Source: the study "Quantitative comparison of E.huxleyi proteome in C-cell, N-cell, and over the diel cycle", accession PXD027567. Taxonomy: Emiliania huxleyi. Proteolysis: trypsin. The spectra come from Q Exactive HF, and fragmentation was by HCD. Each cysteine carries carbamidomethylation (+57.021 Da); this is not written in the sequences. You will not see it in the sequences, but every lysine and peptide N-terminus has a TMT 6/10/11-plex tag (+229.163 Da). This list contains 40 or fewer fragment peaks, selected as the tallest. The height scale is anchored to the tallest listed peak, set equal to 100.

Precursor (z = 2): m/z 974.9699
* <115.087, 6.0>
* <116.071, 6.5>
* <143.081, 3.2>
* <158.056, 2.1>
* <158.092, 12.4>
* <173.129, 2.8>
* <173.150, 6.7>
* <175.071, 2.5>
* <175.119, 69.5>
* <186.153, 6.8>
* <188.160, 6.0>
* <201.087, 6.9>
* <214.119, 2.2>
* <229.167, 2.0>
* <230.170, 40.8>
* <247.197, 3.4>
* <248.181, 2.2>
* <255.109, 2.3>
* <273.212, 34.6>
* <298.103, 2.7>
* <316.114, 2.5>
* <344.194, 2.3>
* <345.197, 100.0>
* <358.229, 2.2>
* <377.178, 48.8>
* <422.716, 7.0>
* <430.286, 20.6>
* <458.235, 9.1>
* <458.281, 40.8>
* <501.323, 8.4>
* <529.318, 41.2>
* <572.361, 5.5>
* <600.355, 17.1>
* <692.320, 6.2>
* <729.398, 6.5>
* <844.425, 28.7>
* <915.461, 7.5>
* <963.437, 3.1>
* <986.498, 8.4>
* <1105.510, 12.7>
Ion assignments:
* 115.087 = AA-CO internal
* 143.081 = AA internal
* 158.092 = y1-NH3
* 175.119 = y1
* 201.087 = AE internal
* 214.119 = AAA internal
* 230.170 = tag ion
* 298.103 = AED-H2O internal
* 316.114 = AED internal
* 345.197 = b1
* 377.178 = y3
* 430.286 = a2
* 458.281 = b2
* 501.323 = a3
* 529.318 = b3
* 572.361 = a4
* 600.355 = b4
* 692.320 = y6
* 729.398 = b5
* 844.425 = b6
* 915.461 = b7
* 963.437 = y9
* 986.498 = b8
* 1105.510 = y11
Match: DLAAEDAAAAETVDSDR
Reliability: 99%
Competing matches: -
Calculated monoisotopic mass: 1947.9224 Da | Error: +1.4 ppm | Explained intensity: 84% | Species: Emiliania huxleyi